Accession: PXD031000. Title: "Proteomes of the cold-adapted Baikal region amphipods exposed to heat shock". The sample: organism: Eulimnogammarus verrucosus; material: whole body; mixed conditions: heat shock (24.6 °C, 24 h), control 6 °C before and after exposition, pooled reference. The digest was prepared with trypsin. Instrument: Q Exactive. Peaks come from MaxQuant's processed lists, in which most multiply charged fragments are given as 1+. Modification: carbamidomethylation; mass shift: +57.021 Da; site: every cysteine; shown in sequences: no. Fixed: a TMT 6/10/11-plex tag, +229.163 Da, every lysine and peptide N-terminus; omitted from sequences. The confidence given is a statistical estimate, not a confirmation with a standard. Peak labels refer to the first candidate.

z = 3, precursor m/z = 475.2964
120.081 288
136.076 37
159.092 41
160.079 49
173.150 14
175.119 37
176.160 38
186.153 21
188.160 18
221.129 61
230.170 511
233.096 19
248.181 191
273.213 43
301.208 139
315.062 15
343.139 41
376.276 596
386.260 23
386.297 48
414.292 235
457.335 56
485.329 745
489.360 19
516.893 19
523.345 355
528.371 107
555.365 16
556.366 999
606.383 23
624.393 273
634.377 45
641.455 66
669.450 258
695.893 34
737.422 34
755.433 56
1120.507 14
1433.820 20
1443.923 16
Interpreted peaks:
120.081 F immonium
230.170 tag ion
233.096 internal-MT
273.213 a1
301.208 b1
376.276 y1
386.297 a2
414.292 b2
457.335 a3
485.329 b3
523.345 y2
528.371 a4
556.366 b4
606.383 y3-H2O
624.393 y3
641.455 a5
669.450 b5
737.422 y4-H2O
755.433 y4
Best hit: ALAAIMTFK 0.99
Elemental formula: C61[13C]8H116N12[15N]2O15S; Precursor mass error: -0.0 ppm; Explained intensity: 86%; Bond coverage: 8 of 8